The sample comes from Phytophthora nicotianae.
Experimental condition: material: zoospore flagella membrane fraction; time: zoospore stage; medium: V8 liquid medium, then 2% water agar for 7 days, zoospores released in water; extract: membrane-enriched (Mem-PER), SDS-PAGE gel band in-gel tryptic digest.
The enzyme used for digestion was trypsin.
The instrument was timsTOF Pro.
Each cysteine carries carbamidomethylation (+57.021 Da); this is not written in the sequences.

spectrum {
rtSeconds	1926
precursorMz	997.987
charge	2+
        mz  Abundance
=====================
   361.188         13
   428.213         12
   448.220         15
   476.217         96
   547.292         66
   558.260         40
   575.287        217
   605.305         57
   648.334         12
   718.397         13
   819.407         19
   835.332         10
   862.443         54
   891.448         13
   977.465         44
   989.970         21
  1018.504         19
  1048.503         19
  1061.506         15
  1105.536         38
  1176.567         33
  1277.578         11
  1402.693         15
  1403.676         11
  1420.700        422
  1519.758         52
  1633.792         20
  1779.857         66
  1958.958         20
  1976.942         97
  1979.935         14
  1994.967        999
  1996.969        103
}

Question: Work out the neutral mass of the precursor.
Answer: It is 1993.959 Da, since (m/z − 1.00728) × 2 gives that value.

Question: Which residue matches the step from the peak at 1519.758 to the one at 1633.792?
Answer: The step is 114.034; asparagine (N) has residue mass 114.043 and matches it.

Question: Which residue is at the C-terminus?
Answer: It is arginine (R).

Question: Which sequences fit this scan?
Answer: VDFNVPFAQDGSISNTQR - 99%

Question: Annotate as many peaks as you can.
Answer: y5+ = 605.305, y6+ = 718.397, y8+ = 862.443, y9+ = 977.465, y10+ = 1105.536, y11+ = 1176.567, y13+ = 1420.700, y14+ = 1519.758, y15+ = 1633.792, b4+ = 476.217, b5+ = 575.287, b7+ = 819.407, b9+ = 1018.504, b12+ = 1277.578, y13-H2O+ = 1402.693, y13-NH3+ = 1403.676, b5-NH3+ = 558.260, a4+ = 448.220, a5+ = 547.292, precursor+ = 1994.967, internal-FNV = 361.188

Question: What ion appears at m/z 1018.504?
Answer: m/z 1018.504 = b9+; the first 9 residues (VDFNVPFAQ), charge 1+.

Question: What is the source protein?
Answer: Phosphoglycerate kinase (AM587_10005329, W2GFK5), residues 20 to 37.